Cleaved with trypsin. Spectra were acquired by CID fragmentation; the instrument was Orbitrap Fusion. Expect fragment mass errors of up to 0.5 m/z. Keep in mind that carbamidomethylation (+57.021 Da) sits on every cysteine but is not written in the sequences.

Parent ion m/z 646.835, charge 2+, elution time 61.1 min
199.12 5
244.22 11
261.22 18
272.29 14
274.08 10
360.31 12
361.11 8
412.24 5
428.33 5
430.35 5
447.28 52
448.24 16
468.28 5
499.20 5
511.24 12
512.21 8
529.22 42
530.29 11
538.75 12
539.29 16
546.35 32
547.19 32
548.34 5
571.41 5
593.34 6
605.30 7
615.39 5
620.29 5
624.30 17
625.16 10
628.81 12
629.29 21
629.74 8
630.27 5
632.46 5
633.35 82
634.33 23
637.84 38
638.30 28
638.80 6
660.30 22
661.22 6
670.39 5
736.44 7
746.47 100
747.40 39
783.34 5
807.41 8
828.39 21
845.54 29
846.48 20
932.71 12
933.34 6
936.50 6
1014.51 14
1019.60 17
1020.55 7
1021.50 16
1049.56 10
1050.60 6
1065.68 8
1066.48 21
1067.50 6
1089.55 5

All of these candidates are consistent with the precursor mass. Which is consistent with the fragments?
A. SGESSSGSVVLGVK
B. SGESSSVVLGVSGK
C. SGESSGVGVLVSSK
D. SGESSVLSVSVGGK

Answer: D
Matched b and y ions per candidate: 6 for A, 10 for B, 8 for C and 15 for D.

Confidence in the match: 0.99
Assignments: 746.47 (y8), 633.35 (y7), 447.28 (y5), 529.22 (b6-H2O), 637.84 (prec-H2O²⁺), 546.35 (y6), 845.54 (y9), 634.33 (y7 iso1), 660.30 (b7), 828.39 (b9-H2O), 846.48 (b9), 261.22 (y3), 1019.60 (y11), 1014.51 (b11-H2O), 360.31 (y4), 932.71 (y10), 530.29 (b6-H2O iso1), 244.22 (y3-NH3), 274.08 (b3), 1020.55 (y11 iso1), 661.22 (b7 iso1), 933.34 (b10), 1089.55 (b12), 615.39 (y7-H2O)